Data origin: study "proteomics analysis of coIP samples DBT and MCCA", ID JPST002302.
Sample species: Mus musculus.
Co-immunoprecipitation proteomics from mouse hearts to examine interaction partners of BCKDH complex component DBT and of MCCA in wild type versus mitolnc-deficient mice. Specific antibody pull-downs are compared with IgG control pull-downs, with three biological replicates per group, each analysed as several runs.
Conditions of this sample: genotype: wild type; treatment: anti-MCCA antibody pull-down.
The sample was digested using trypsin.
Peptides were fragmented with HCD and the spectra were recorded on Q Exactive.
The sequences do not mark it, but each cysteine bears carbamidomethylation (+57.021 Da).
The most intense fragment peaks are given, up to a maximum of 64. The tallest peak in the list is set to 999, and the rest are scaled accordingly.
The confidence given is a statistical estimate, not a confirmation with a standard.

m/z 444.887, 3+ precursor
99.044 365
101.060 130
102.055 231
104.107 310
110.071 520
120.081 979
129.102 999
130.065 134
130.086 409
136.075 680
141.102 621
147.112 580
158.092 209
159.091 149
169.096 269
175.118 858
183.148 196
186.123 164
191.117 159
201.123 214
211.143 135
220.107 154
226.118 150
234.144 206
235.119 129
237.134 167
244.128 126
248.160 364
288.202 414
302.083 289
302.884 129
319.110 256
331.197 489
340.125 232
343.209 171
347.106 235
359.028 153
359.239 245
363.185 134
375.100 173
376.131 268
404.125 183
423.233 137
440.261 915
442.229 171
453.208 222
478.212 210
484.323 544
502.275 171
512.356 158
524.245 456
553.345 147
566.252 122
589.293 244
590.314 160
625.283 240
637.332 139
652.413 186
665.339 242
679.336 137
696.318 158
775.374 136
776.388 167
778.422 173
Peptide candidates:
* N(deam)SHIAIAFDDTK | 0.95
Chemical formula: C58H89N15O21
Calculated mass: 1331.6357 Da
Matched intensity: 31%
Protein: Laminin subunit alpha-2 (Lama2, Q60675)
Location: 2767-2778
Measured neutral mass: 1331.639 Da
Residues whose order the peaks leave open: N1-H3
Fragment matches:
immonium H: 110.07
immonium F: 120.08
y1-H2O: 129.10
y1-NH3: 130.09
y1: 147.11
y2: 248.16
b3: 340.13
y3: 363.19
b4: 453.21
y4: 478.21
b5: 524.25
y5: 625.28
b6: 637.33
y6: 696.32